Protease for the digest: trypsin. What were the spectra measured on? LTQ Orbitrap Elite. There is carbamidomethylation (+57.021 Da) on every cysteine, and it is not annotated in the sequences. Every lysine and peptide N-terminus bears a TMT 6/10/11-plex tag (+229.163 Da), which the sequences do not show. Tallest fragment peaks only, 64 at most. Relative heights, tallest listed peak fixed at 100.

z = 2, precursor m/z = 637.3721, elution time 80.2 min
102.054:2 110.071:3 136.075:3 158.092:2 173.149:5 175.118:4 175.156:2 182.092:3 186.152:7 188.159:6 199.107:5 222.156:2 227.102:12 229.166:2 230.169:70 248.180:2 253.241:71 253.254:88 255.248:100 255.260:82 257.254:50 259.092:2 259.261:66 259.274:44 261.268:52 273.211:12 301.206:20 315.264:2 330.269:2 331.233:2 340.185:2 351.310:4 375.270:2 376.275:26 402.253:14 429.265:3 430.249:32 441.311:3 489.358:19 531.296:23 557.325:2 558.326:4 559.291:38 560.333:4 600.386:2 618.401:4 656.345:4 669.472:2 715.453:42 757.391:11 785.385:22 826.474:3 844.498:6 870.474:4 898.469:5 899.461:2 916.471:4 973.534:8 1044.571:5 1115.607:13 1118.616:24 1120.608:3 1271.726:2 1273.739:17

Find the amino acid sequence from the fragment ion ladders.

Precursor m/z = 637.3721, charge = 2+, neutral mass = 1272.730 Da.

y ions read from the C-terminal end; the starting point is water plus a proton (19.018):
y1 376.275: +357.257 = K(+229.16)
y2 489.358: +113.083 = L/I
y3 618.401: +129.043 = E
y4 715.453: +97.052 = P
y5 844.498: +129.045 = E
y6 973.534: +129.036 = E
From the last y ion to the intact peptide (MH+): 300.20 = A with the terminal +229.16

For the b series, read from the N-terminus and start from a proton (1.007):
b1 301.206: +300.199 = A with the terminal +229.16
b2 430.249: +129.043 = E
b3 559.291: +129.042 = E
b4 656.345: +97.054 = P
b5 785.385: +129.040 = E
b6 898.469: +113.084 = L/I
Interval from the last b ion to the full peptide (MH+ less H2O): 357.26 = K(+229.16)

The matched sequence, AEEPEIK, has a theoretical mass of 1272.733 Da. The ladders do not distinguish L from I.

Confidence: 0.99
Fragment matches: 102.054: Imm-E, 230.169: cleaved tag, 273.211: a1, 301.206: b1, 340.185: internal PEI, 376.275: y1, 402.253: a2, 430.249: b2, 489.358: y2, 531.296: a3, 559.291: b3, 600.386: y3-H2O, 618.401: y3, 656.345: b4, 715.453: y4, 757.391: a5, 785.385: b5, 844.498: y5, 870.474: a6, 898.469: b6, 973.534: y6, 1273.739: prec